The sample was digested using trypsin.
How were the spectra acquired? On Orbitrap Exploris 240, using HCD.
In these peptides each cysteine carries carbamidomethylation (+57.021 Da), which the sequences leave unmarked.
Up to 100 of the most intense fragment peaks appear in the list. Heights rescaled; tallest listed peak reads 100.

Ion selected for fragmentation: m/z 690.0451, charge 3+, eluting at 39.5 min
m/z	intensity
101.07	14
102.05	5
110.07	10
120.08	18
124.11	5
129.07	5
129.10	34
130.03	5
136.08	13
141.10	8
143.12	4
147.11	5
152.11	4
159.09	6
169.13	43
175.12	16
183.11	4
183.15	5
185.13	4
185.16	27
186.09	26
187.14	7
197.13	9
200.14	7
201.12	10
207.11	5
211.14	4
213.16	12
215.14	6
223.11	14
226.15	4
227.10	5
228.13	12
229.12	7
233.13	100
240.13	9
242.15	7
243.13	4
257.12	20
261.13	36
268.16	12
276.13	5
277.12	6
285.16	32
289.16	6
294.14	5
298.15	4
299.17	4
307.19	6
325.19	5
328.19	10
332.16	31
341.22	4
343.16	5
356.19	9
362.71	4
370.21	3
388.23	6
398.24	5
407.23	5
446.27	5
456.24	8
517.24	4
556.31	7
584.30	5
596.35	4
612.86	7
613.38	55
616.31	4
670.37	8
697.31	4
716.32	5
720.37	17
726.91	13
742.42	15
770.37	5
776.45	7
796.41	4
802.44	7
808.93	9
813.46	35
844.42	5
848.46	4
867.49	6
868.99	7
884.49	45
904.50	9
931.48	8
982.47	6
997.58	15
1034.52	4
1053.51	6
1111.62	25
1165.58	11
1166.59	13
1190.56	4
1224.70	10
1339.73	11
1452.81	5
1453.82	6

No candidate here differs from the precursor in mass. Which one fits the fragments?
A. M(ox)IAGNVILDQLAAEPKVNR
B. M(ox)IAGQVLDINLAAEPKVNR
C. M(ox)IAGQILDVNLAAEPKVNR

B fits best. b and y ions that find a matching peak: 14 for A, 26 for B and 18 for C.

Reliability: 99%
Peaks accounted for: 101.07 is imm. Q, 102.05 is imm. E, 129.07 is AG internal, 175.12 is y1, 185.13 is IA internal, 185.16 is VL-CO internal, 186.09 is GQ internal, 197.13 is b2-CH4SO, 200.14 is QV-CO internal, 201.12 is LD-CO internal, 213.16 is VL internal, 226.15 is PK internal, 227.10 is EP internal, 228.13 is QV internal, 229.12 is LD internal, 233.13 is a2, 242.15 is IAG internal, 257.12 is AGQ internal, 261.13 is b2, 268.16 is b3-CH4SO, 285.16 is GQV internal, 289.16 is y2, 299.17 is NLA internal, 307.19 is y5++, 325.19 is b4-CH4SO, 328.19 is VLD internal, 332.16 is b3, 341.22 is QVL internal, 343.16 is DIN internal, 356.19 is AGQV internal, 362.71 is y6-H2O++, 370.21 is IAGQ internal, 388.23 is y3, 407.23 is y7++, 456.24 is QVLD internal, 517.24 is b5, 556.31 is y10++, 596.35 is y5-NH3, 612.86 is y11++, 613.38 is y5, 616.31 is b6, 670.37 is y12++, 726.91 is y13++, 742.42 is y6, 776.45 is y14++, 813.46 is y7, 844.42 is b8, 868.99 is y16++, 884.49 is y8, 904.50 is y17++, 997.58 is y9, 1111.62 is y10, 1224.70 is y11, 1339.73 is y12, 1452.81 is y13, 1453.82 is y13 iso1